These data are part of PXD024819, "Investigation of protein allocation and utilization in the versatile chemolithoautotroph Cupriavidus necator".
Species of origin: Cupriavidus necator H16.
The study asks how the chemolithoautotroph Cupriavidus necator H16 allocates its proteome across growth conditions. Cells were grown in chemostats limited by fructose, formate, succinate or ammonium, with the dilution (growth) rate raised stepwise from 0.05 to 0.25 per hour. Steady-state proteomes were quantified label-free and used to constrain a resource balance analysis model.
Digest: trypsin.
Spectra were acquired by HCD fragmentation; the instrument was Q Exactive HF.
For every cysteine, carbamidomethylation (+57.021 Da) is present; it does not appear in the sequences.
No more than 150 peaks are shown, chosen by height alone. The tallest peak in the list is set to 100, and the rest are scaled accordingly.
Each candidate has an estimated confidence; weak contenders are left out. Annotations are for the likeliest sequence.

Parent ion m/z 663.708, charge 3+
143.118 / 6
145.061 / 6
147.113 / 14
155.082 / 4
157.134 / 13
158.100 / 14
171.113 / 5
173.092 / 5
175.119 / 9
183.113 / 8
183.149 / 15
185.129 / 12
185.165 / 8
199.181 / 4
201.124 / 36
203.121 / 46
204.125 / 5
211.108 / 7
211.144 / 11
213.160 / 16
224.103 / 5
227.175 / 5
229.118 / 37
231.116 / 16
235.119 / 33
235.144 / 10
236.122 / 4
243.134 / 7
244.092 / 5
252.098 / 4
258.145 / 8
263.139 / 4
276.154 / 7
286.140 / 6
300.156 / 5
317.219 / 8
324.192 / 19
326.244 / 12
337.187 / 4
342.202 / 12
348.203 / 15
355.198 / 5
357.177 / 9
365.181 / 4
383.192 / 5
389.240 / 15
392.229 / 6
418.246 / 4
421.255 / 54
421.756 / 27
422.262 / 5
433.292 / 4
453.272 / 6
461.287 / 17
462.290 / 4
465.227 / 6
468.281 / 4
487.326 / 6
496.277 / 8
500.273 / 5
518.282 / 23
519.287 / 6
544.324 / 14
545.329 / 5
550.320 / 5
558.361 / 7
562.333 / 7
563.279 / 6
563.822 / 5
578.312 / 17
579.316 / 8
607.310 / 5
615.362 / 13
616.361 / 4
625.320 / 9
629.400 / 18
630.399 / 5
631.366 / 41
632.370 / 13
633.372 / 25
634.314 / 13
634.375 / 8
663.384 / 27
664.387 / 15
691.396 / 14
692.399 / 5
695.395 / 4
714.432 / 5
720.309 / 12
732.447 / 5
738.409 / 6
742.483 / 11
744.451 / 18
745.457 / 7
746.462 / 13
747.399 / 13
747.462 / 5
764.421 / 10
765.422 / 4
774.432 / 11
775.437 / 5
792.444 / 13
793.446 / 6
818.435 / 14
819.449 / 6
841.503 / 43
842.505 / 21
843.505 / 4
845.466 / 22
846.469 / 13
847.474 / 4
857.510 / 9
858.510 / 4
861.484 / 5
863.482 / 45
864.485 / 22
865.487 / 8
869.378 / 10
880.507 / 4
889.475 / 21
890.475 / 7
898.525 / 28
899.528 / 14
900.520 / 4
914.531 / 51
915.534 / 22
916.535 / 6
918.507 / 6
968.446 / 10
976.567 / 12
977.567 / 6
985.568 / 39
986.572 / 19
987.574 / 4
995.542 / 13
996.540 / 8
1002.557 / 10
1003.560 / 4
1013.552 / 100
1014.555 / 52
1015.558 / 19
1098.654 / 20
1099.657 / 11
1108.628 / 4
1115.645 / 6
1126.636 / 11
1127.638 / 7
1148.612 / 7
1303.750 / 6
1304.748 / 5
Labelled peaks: y1 +K at 147.113, y2 +E at 276.154, y3 +L at 389.240, y4 +E at 518.282, y5 +L at 631.366, y6 +L at 744.451, y7 +P at 841.503, y7^2 at 421.255, y8 +G at 898.525, y9 +N[+0.9840] at 1013.552, y10 +L at 1126.636, y10^2 at 563.822, b2 +MV at 231.116, b4 +PH at 465.227, b5 +L at 578.312, b6 +I at 691.396, b7 +T at 792.444, b8 +A at 863.482, b9 +L at 976.567, b11 +N[+0.9840]G at 1148.612, y2-H2O at 258.145, y4-H2O at 500.273, y8-H2O at 880.507, y9-H2O at 995.542, y10-H2O at 1108.628, b7-H2O at 774.432, b8-H2O at 845.466, a2 at 203.121, a5 at 550.320, int GP at 155.082, int AL-CO at 157.134, int TA at 173.092, int PL-CO at 183.149, int AL at 185.129, int LI-CO at 199.181, int LN[+0.9840]-CO at 201.124, int PL at 211.144, int LI at 227.175, int LN[+0.9840] at 229.118, int PH at 235.119, int LE at 243.134, int LN[+0.9840]G at 286.140, int ALN[+0.9840] at 300.156, int PHL at 348.203, int ALN[+0.9840]G at 357.177, int LN[+0.9840]GP at 383.192, int PLLE at 453.272, int PHLI at 461.287, int PHLIT at 562.333, int PHLITA at 633.372, int PLLELE at 695.395, a2 M+1 at 204.125, int PH M+1 at 236.122, y7^2 M+1 at 421.756, y7^2 M+2 at 422.262, int PHLI M+1 at 462.290, y4 M+1 at 519.287, b5 M+1 at 579.316, y5 M+1 at 632.370, int PHLITA M+1 at 634.375, b6 M+1 at 692.399, y6 M+1 at 745.457, b7-H2O M+1 at 775.437, b7 M+1 at 793.446, y7 M+1 at 842.505, y7 M+2 at 843.505, b8-H2O M+1 at 846.469, b8-H2O M+2 at 847.474, b8 M+1 at 864.485, b8 M+2 at 865.487, y8 M+1 at 899.528, b9 M+1 at 977.567, y9-H2O M+1 at 996.540, y9 M+1 at 1014.555, y9 M+2 at 1015.558, y10 M+1 at 1127.638
Interpretation: MVPHLITALN[+0.9840]GPLLELEK (prob. 0.99)
Mods: deamidation on N10
Monoisotopic mass: 1988.1016 Da
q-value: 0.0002
Organism: Cupriavidus necator